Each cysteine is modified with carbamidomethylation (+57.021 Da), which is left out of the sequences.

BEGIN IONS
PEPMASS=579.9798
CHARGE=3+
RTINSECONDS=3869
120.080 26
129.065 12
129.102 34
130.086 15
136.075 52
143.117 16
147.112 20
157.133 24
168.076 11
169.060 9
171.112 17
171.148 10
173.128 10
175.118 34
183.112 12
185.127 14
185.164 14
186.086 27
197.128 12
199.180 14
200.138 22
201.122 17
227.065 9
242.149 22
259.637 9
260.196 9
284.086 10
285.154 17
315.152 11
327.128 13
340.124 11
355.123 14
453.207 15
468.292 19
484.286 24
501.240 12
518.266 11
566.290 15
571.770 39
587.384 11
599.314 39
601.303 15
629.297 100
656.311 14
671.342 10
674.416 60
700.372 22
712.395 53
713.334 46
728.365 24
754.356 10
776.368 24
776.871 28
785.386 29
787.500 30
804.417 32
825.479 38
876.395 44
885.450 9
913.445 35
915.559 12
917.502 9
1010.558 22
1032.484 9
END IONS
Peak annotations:
147.112: y1 +K
260.196: y2 +I
484.286: y4 +SH
599.314: y5 +D
712.395: y6 +I
825.479: y7 +L
1010.558: y9 +GQ
501.240: b5
629.297: b6 +Q
315.152: b6^2
728.365: b7 +V
785.386: b8 +G
913.445: b9 +Q
671.342: b13^2
129.102: y1-18
130.086: y1-17
601.303: a6
700.372: a7
885.450: a9
340.124: internal DSH
453.207: internal IDSH
Hits:
#1 AREGSQVGQLIDSHIK - 0.99
Intensity explained: 39% | Backbone bonds with an ion: 11 of 15 | Protein match: UMP-CMP kinase (CMPK1, A0A671WXY1) | Protein positions: 66-81 | Organism: Sparus aurata | Measured neutral mass: 1736.918 Da
Probable co-eluting peptide: QGVYGGYFNR/2 at m/z 580.78, with y1 175.118, b2 186.086, b3 285.154, y5 656.311, y6 713.334, y7 876.395, y9 1032.484

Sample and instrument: The origin of the sample is Sparus aurata. Conditions of this sample: material: skin mucus; treatment: hypoxia. Digestion was done with trypsin. Recorded on Q Exactive.